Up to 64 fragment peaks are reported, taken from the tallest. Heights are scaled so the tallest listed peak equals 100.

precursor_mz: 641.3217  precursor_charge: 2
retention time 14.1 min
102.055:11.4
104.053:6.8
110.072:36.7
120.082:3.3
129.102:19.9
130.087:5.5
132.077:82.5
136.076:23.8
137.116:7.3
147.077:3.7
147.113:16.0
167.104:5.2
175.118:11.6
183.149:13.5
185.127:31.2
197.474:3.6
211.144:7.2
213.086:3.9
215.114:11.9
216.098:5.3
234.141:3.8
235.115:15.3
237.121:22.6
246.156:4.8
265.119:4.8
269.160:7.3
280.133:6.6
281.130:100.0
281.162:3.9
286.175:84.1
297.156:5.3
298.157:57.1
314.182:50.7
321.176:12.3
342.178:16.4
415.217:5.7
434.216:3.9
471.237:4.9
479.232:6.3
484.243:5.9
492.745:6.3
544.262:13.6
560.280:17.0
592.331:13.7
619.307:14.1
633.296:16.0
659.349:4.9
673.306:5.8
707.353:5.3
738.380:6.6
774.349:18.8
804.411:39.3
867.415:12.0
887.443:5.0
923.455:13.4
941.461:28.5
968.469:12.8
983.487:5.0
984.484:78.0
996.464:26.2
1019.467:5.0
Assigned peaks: immonium E at 102.055, immonium M at 104.053, int PL-CO at 183.149, y1 at 185.127, int PL at 211.144, b2-NH3 at 281.130, y2 at 286.175, b2 at 298.157, y3 at 415.217, b7(2+) at 434.216, y8(2+) at 492.745, y4 at 544.262, y5 at 673.306, b6 at 738.380, y6 at 774.349, b7 at 867.415, y7 at 887.443, a8 at 968.469, y8 at 984.484, b8 at 996.464
Sequences that fit:
1. MR[+10.0083]PLTEEETR[+10.0083], very high, 99%
Modifications: a heavy SILAC label on R2 and a heavy SILAC label on R10 | Error: -0.7 ppm | Backbone bonds with an ion: 8 of 9 | Protein: 60S ribosome subunit biogenesis protein NIP7 homolog (NIP7, Q9Y221) | Location: 1-10 | Measured neutral mass: 1280.629 Da | Residues the ladder does not order: M1-R2

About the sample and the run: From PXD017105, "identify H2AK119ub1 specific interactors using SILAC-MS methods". The specimen is from Homo sapiens. The study seeks nuclear proteins that bind specifically to nucleosomes carrying H2A lysine 119 monoubiquitination. Immobilised unmodified H2A or H2AK119ub1 mononucleosomes were incubated with SILAC light or heavy 293T nuclear extracts, and the pull-downs were combined and analysed in forward and label-swapped reverse experiments, each in duplicate. Experimental condition: strain: HEK293T; material: nuclear extract pull-down; extract: mononucleosome pull-down, in-gel digest; bait: H2AK119ub1 mononucleosome and unmodified H2A mononucleosome mixed. The protease here was trypsin. Spectra were acquired by HCD fragmentation; the instrument was Q Exactive.